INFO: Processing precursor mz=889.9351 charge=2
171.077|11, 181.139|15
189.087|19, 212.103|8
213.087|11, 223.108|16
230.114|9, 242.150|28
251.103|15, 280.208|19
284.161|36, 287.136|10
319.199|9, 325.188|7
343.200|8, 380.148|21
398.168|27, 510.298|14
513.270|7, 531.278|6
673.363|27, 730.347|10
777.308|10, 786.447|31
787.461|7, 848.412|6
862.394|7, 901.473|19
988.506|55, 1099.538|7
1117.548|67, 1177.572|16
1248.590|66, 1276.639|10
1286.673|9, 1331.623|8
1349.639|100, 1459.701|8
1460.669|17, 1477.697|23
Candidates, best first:
1) STLQTMESDIYTEVR[+6.0201], probability 99%
Modifications: a heavy SILAC label on R15
Precursor mass error: +3.2 ppm
Cleavages seen: 12 of 14
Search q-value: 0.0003
Annotation:
1349.64 → y11
1117.55 → y9
1248.59 → y10
988.51 → y8
284.16 → b3-H2O
786.45 → y6
242.15 → internal-LQ
673.36 → y5
1477.70 → y12
280.21 → y2
189.09 → b2
901.47 → y7
1460.67 → y12-NH3
181.14 → y1
510.30 → y4
171.08 → b2-H2O
730.35 → y12-H2O++
230.11 → internal-QT
1331.62 → y11-H2O
343.20 → internal-TLQ
212.10 → internal-QT-H2O
1099.54 → y9-H2O
325.19 → internal-TLQ-H2O
513.27 → b5-H2O
531.28 → b5

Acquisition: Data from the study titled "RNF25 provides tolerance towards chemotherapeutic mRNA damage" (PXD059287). The material is from Homo sapiens. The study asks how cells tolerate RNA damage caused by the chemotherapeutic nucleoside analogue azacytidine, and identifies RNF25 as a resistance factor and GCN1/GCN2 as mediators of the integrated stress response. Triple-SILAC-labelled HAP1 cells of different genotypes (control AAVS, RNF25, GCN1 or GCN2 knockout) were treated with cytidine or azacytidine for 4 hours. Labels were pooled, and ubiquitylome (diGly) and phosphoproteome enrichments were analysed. Recorded for this sample: strain: HAP1; material: cells; dose: 5 µM; time: 4 hours; extract: diGly (ubiquitin remnant) peptide enrichment. Proteolysis was carried out with trypsin. Acquisition details: instrument Q Exactive Plus, fragmentation HCD.